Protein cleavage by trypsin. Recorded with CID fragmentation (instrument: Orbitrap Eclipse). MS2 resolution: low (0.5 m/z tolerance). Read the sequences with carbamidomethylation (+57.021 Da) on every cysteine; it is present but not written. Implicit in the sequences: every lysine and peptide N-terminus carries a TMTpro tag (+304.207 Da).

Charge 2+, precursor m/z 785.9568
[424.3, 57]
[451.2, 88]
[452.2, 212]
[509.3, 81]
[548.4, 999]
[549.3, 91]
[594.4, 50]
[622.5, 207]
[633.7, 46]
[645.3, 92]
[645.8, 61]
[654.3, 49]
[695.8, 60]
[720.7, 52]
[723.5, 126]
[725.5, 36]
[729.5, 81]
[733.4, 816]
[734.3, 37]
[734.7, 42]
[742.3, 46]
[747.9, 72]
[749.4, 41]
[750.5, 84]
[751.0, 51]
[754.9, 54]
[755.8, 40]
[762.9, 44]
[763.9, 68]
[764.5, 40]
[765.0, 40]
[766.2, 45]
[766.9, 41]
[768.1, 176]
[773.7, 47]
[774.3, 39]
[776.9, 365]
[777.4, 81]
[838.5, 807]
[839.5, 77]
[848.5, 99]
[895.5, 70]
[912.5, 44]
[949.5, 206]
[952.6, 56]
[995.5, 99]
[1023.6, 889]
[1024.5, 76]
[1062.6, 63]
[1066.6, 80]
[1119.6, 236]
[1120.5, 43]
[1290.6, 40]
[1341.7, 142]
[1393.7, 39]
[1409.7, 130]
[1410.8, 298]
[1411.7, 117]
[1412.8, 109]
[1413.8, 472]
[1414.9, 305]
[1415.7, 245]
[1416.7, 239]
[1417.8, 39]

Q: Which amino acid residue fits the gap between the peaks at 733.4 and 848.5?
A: The step is 115.1; aspartate (D) has residue mass 115.0 and matches it.

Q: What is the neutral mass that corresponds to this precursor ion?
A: 1569.899 Da, the result of (m/z minus 1.00728) times 2.

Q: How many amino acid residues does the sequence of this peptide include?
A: 9 residues.

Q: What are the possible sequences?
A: FGLTDGQPK - secure, 99%

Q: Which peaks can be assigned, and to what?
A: y_2 = 548.4, b_7 = 1023.6, y_4 = 733.4, b_5 = 838.5, prec-H2O++ = 776.9, y_8 = 1119.6, b_1 = 452.2, b_3 = 622.5, y_6 = 949.5, b_4 = 723.5, y_5 = 848.5, a_7 = 995.5, y_2 iso1 = 549.3, y_1 = 451.2, b_2 = 509.3, b_5 iso1 = 839.5, b_7 iso1 = 1024.5, b_6 = 895.5, y_7 = 1062.6, a_1 = 424.3, a_3 = 594.4, y_4 iso1 = 734.3

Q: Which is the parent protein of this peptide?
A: RNA polymerase sigma factor SigA (sigA, A0A291QGY4), residues 463 to 471.

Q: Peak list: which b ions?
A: b1, b2, b3, b4, b5, b6 and b7.

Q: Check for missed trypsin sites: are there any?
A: The peptide contains none.

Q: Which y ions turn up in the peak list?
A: y1, y2, y4, y5, y6, y7 and y8.